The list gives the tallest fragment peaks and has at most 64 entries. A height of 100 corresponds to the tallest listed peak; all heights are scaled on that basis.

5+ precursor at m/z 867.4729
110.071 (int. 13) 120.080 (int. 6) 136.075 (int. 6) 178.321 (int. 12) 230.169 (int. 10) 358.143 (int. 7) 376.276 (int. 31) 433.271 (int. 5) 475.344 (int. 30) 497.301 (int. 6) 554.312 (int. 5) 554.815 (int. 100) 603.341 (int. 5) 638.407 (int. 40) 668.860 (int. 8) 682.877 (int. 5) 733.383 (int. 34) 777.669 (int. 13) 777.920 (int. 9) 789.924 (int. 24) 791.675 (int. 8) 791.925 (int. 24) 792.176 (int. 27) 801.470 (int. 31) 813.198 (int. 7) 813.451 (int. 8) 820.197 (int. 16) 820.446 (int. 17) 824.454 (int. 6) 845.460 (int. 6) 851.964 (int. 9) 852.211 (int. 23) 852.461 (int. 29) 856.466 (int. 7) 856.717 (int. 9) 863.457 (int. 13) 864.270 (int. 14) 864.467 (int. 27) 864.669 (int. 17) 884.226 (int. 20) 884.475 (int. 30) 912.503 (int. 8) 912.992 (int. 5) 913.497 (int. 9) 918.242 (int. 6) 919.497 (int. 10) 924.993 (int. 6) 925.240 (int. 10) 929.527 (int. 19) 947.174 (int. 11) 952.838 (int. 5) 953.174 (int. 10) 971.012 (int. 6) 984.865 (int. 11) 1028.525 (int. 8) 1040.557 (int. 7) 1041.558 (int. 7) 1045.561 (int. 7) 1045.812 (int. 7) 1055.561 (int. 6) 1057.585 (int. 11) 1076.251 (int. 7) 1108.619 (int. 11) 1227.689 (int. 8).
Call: [+229.1629]-K[+229.1629]FMQDPMEIFVDDETK[+229.1629]LTLHGLQQYYVK[+229.1629], probability 0.99
Formula: C188[13C]16H318N40[15N]4O54S2; Explained intensity: 52%; Bond coverage: 18 of 27; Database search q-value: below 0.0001; Taxon: Homo sapiens
Fragment ions: 110.071 [Imm-H]; 120.080 [Imm-F]; 136.075 [Imm-Y]; 230.169 [tag ion]; 358.143 [int PME]; 376.276 [y1]; 433.271 [b3++]; 475.344 [y2]; 497.301 [b4++]; 554.815 [b5++]; 603.341 [b6++]; 638.407 [y3]; 668.860 [b7++]; 682.877 [y9++]; 733.383 [b8++]; 789.924 [b9++]; 801.470 [y4]; 863.457 [b10++]; 912.503 [y5-NH3]; 912.992 [b11++]; 913.497 [b11++ M+1]; 929.527 [y5]; 952.838 [b18+++]; 953.174 [b18+++ M+1]; 1040.557 [y6-NH3]; 1041.558 [y6-NH3 M+1]; 1057.585 [y6]; 1108.619 [b5]; 1227.689 [y8]

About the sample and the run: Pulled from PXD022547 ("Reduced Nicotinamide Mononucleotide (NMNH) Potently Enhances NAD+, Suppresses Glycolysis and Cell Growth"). The sample derives from Homo sapiens. The sample: material: cultured cells. Digested with trypsin. The spectra come from Orbitrap Fusion Lumos, and fragmentation was by HCD.